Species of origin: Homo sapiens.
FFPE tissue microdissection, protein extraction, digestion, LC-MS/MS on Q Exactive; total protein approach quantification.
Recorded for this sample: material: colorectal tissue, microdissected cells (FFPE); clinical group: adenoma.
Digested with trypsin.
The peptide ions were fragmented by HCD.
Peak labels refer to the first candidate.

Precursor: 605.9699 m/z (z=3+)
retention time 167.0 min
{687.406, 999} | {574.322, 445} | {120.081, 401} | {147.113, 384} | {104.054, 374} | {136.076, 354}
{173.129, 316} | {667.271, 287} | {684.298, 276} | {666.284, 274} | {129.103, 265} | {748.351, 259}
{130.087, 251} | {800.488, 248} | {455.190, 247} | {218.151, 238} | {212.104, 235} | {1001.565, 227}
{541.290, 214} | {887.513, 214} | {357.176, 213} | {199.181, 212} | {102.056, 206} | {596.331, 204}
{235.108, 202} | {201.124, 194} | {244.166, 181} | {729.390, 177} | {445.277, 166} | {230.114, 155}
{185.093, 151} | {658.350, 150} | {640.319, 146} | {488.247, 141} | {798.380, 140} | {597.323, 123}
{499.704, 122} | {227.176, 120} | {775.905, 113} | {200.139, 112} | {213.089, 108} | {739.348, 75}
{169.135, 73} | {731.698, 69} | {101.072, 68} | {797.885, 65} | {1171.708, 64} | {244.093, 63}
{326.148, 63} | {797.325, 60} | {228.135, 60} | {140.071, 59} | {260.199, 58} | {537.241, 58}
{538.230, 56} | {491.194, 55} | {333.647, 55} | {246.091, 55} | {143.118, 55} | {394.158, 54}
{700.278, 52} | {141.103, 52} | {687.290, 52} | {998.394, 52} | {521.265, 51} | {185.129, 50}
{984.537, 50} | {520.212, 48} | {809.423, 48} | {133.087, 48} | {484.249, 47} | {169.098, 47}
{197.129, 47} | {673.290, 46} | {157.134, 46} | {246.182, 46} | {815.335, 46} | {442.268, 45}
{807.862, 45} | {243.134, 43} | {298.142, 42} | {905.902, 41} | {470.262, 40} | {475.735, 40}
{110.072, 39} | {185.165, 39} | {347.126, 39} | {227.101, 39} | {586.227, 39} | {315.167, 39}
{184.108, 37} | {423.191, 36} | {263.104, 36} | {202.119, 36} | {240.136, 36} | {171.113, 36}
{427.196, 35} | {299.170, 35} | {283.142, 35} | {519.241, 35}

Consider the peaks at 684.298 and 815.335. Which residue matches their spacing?
Difference 131.037, in line with methionine (M) (residue mass 131.040).

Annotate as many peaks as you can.
687.41 (y6), 574.32 (y5), 147.11 (y1), 104.05 (imm. M), 667.27 (b6-NH3), 684.30 (b6), 666.28 (b6-H2O), 129.10 (y1-H2O), 130.09 (y1-NH3), 800.49 (y7), 455.19 (int. PNNE), 218.15 (y2), 212.10 (b2-H2O), 1001.57 (y9), 357.18 (int. LEN), 199.18 (int. LL-CO), 102.06 (imm. E), 201.12 (y2-NH3), 445.28 (y4), 230.11 (b2), 227.18 (int. LL), 200.14 (y2-H2O), 213.09 (b2-NH3), 101.07 (a1), 244.09 (int. NE), 326.15 (int. PNN), 797.33 (b7-H2O), 228.14 (int. NI), 537.24 (b5-H2O), 538.23 (b5-NH3), 246.09 (int. MN), 700.28 (int. PNNEMN), 998.39 (b9-H2O), 185.13 (int. IA), 984.54 (y9-NH3), 157.13 (int. IA-CO), 815.34 (b7), 243.13 (int. LE), 470.26 (int. LLEN), 586.23 (int. PNNEM), 315.17 (int. NSL), 202.12 (a2), 427.20 (int. TPNN), 299.17 (a3)

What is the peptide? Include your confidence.
1) QTPNNEMNSLLENIAK (0.99)